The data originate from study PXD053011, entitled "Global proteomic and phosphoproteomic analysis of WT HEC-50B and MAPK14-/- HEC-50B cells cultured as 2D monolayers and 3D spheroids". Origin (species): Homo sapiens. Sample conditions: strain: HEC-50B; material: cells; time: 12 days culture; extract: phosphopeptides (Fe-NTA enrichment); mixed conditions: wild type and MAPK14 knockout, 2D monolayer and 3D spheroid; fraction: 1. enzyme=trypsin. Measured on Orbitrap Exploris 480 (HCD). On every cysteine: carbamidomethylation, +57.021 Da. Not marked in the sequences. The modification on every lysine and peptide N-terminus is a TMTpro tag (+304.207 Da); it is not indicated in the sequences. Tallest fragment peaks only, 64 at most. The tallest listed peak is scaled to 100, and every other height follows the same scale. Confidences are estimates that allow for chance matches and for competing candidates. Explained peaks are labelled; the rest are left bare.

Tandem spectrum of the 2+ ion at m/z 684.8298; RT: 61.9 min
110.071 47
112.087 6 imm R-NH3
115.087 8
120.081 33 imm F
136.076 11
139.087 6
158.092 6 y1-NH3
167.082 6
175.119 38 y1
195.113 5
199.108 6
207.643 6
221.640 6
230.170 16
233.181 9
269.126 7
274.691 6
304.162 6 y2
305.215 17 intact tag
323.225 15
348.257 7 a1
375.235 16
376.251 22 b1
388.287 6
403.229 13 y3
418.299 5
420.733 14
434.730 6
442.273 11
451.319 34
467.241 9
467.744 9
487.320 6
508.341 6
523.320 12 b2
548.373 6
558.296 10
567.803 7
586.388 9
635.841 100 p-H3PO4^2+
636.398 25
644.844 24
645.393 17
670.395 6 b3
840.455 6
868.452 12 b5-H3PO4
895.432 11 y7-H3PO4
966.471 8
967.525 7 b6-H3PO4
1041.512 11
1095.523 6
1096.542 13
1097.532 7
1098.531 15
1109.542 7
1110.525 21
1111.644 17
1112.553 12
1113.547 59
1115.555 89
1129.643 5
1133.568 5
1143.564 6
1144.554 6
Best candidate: AFFS[+79.9663]EVER - 99%
Modified residues: phosphorylation on S4; Theoretical neutral mass: 1367.6447 Da; Matched intensity: 31%; Cleavages seen: 6 of 7; From protein: Proliferation-associated protein 2G4 (PA2G4, Q9UQ80); Protein's organism: Homo sapiens; Observed mass: 1367.645 Da